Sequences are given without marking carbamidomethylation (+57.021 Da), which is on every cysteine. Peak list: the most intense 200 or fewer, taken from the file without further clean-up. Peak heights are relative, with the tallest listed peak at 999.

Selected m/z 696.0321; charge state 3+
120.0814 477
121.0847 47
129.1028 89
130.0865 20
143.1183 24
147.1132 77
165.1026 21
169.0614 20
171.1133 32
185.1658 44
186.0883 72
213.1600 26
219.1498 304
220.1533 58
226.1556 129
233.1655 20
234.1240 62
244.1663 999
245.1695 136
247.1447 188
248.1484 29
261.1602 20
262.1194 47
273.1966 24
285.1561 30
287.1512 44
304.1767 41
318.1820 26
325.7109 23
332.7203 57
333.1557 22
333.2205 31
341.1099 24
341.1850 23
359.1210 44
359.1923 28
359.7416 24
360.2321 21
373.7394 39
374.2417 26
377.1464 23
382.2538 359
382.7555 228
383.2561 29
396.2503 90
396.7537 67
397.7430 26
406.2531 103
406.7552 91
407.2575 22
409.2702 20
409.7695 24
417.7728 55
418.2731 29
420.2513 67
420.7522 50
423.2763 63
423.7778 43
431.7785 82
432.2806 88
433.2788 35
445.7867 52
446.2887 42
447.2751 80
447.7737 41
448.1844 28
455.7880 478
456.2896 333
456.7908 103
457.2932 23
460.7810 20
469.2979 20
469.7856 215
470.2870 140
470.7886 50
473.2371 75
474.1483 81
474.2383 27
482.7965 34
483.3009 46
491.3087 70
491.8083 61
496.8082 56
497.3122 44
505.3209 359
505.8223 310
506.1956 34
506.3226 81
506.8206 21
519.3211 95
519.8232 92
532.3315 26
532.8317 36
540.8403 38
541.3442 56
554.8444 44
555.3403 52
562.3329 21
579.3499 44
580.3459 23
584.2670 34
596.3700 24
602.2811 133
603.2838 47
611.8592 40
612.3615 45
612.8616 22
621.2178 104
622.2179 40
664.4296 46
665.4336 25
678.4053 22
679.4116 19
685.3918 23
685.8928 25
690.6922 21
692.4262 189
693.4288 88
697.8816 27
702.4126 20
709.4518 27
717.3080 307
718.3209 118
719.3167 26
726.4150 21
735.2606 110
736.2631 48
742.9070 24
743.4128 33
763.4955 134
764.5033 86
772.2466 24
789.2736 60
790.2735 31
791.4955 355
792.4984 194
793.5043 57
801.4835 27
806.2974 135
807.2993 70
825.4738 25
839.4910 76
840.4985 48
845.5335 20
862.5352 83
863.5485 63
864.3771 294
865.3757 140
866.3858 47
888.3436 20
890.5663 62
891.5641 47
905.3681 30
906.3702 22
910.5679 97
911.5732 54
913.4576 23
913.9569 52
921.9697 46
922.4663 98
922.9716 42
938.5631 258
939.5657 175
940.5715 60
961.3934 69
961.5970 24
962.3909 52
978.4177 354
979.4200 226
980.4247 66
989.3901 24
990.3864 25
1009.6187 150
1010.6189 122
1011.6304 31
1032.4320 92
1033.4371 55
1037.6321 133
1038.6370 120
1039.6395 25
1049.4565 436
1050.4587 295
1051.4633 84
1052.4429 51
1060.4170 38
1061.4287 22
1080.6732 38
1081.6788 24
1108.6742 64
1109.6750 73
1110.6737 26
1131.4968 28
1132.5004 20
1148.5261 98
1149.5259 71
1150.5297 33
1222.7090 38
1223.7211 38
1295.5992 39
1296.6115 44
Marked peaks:
  147.1132 y1
  244.1663 y2
  359.1923 y3
  473.2371 y4
  602.2811 y5
  717.3080 y6
  864.3771 y7
  978.4177 y8
  1049.4565 y9
  1148.5261 y10
  1295.5992 y11
  304.1767 b2
  692.4262 b5
  791.4955 b6
  396.2503 b6^2
  938.5631 b7
  469.7856 b7^2
  1037.6321 b8
  519.3211 b8^2
  1108.6742 b9
  554.8444 b9^2
  1222.7090 b10
  611.8592 b10^2
  685.3918 b11^2
  742.9070 b12^2
  921.9697 b15^2
  129.1028 y1-H2O
  130.0865 y1-NH3
  226.1556 y2-H2O
  341.1850 y3-H2O
  584.2670 y5-H2O
  961.3934 y8-NH3
  1032.4320 y9-NH3
  1131.4968 y10-NH3
  287.1512 b2-NH3
  460.7810 b7-H2O^2
  913.4576 b15-NH3^2
  664.4296 a5
  763.4955 a6
  910.5679 a7
  1080.6732 a9
  143.1183 internal-VA-CO
  171.1133 internal-VA
  185.1658 internal-LV-CO
  186.0883 internal-AN
  213.1600 internal-LV
  219.1498 internal-VF-CO
  233.1655 internal-FL-CO
  234.1240 internal-NF-CO
  247.1447 internal-VF
  261.1602 internal-FL
  262.1194 internal-NF
  285.1561 internal-VAN
  318.1820 internal-FVA
  333.1557 internal-ANF
  341.1099 internal-DEN-H2O
  359.1210 internal-DEN
  360.2321 internal-FLV
  377.1464 internal-NFD
  448.1844 internal-ANFD
  474.1483 internal-DEND
  120.0814 immonium F
  121.0847 immonium F isotope
  220.1533 internal-VF-CO isotope
  245.1695 y2 isotope
  248.1484 internal-VF isotope
  396.7537 b6^2 isotope
  470.2870 b7^2 isotope
  470.7886 b7^2 2nd isotope
  474.2383 y4 isotope
  519.8232 b8^2 isotope
  603.2838 y5 isotope
  612.3615 b10^2 isotope
  612.8616 b10^2 2nd isotope
  665.4336 a5 isotope
  685.8928 b11^2 isotope
  693.4288 b5 isotope
  743.4128 b12^2 isotope
  764.5033 a6 isotope
  792.4984 b6 isotope
  793.5043 b6 2nd isotope
  865.3757 y7 isotope
  866.3858 y7 2nd isotope
  911.5732 a7 isotope
  922.4663 b15^2 isotope
  922.9716 b15^2 2nd isotope
  939.5657 b7 isotope
  940.5715 b7 2nd isotope
  962.3909 y8-NH3 isotope
  979.4200 y8 isotope
  980.4247 y8 2nd isotope
  1033.4371 y9-NH3 isotope
  1038.6370 b8 isotope
  1039.6395 b8 2nd isotope
  1050.4587 y9 isotope
  1051.4633 y9 2nd isotope
  1081.6788 a9 isotope
  1109.6750 b9 isotope
  1110.6737 b9 2nd isotope
  1132.5004 y10-NH3 isotope
  1149.5259 y10 isotope
  1150.5297 y10 2nd isotope
  1223.7211 b10 isotope
  1296.6115 y11 isotope
First choice: FRKFLVFVANFDENDPK
Confidence: 0.99
Alternative assignments: n/a
PTMs: none
Molecular formula: C99H144N24O26
Calculated mass: 2085.0684 Da
Precursor error: +2.9 ppm
Matched intensity: 62%
Organism: Homo sapiens

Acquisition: Sampled organism(s): Homo sapiens. Digestion: trypsin. Dissociation method: HCD.